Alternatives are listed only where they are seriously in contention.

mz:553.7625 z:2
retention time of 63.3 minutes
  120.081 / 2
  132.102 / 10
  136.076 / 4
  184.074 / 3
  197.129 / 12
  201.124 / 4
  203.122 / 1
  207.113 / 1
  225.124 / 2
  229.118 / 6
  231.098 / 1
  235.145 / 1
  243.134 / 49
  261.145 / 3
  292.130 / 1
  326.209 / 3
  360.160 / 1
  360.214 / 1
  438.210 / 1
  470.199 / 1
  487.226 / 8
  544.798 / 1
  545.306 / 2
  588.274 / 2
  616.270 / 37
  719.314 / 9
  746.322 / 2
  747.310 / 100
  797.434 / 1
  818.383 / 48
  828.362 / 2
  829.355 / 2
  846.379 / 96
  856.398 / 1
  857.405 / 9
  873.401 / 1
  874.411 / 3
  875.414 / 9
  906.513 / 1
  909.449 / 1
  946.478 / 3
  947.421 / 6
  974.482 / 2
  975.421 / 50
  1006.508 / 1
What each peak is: 132.102 [y1 +L]; 261.145 [y2 +E]; 360.214 [y3 +V]; 487.226 [b4]; 616.270 [b5 +E]; 747.310 [b6 +M]; 846.379 [b7 +V]; 975.421 [b8 +E]; 243.134 [y2-18]; 470.199 [b4-17]; 828.362 [b7-18]; 829.355 [b7-17]; 588.274 [a5]; 719.314 [a6]; 818.383 [a7]; 947.421 [a8]; 201.124 [internal-VE-28]; 229.118 [internal-VE]; 360.160 [internal-EMV]
Hits:
1) RNTDEMVEL, 0.99
Calculated mass: 1105.5074 Da | Precursor error: +2.8 ppm | Backbone bonds with an ion: 5 of 8 | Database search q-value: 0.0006 | Protein match: Heterogeneous nuclear ribonucleoprotein K (HNRNPK, P61978) | Protein positions: 37-45

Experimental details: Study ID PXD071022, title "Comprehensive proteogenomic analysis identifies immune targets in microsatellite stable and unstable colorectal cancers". Sample: Homo sapiens. Sample details: material: primary tumor tissue (colon); clinical group: gastrointestinal stromal tumor; extract: HLA class I peptides (W6/32 immunoprecipitation). The samples were not digested with a protease. Analysis was carried out on Orbitrap Ascend.